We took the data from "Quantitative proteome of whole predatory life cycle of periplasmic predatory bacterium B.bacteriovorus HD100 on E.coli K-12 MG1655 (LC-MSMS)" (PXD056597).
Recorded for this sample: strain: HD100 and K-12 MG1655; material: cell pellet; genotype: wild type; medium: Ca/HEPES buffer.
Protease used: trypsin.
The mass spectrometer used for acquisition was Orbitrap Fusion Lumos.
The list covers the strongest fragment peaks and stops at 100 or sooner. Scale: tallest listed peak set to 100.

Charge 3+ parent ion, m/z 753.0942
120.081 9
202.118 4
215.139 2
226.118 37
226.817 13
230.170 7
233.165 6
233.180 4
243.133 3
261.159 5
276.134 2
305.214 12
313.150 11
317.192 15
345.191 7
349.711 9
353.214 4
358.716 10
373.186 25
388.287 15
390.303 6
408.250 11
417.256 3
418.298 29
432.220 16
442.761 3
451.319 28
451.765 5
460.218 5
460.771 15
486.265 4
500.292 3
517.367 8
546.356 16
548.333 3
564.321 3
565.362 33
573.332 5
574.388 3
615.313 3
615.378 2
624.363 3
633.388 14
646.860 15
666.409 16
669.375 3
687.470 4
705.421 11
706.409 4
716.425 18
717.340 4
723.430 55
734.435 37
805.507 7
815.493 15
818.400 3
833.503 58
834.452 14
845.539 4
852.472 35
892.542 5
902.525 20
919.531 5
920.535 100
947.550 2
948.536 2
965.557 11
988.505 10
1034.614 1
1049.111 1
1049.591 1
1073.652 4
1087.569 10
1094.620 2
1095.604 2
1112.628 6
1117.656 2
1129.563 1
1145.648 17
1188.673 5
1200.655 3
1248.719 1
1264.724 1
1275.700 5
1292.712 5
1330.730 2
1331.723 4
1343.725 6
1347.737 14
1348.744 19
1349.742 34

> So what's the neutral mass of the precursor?
It comes to 2256.261 Da, via (m/z − 1.00728) × 3.

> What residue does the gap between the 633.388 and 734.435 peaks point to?
Gap: 101.047 | Match: threonine (T) | Residue mass: 101.048

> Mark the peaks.
- 920.535: b6
- 833.503: b5
- 723.430: y4
- 226.118: int PQ
- 734.435: b4
- 852.472: y5
- 565.362: y2
- 418.298: b1
- 451.319: y1
- 373.186: int PQF
- 902.525: b6-18
- 716.425: b4-18
- 1145.648: b8
- 546.356: b2
- 666.409: y3
- 815.493: b5-18
- 633.388: b3
- 305.214: tag ion
- 965.557: y6
- 705.421: y4-18
- 313.150: int SPQ
- 120.081: immonium F
- 805.507: a5
- 233.165: int FL-28
- 1112.628: y7
- 390.303: a1
- 460.218: int SPQF
- 892.542: a6
- 1275.700: b9-17
- 1292.712: b9
- 261.159: int FL
- 706.409: y4-17
- 353.214: y4-18^2
- 548.333: y2-17
- 669.375: y9^2
- 243.133: int LE
- 615.313: int PQFLE
- 615.378: b3-18
- 276.134: int QF
- 215.139: int LE-28
- 1117.656: a8
- 947.550: y6-18
- 1094.620: y7-18
- 948.536: y6-17
- 1095.604: y7-17
- 1264.724: a9

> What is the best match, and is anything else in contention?
[TMTpro]-LQSTVSPQFLEGTNK[TMTpro]
Assignment confidence: confident, 99%
Other possibilities: nothing close
Further peaks fit a co-eluting peptide: [TMTpro]-LVGLTGIDDAAR (2+), giving y3 317.192, y4 432.220, b2 517.367, b3 574.388, b4 687.470, y8 818.400, b6 845.539, y10 988.505, b8 1073.652, y11 1087.569, b9 1188.673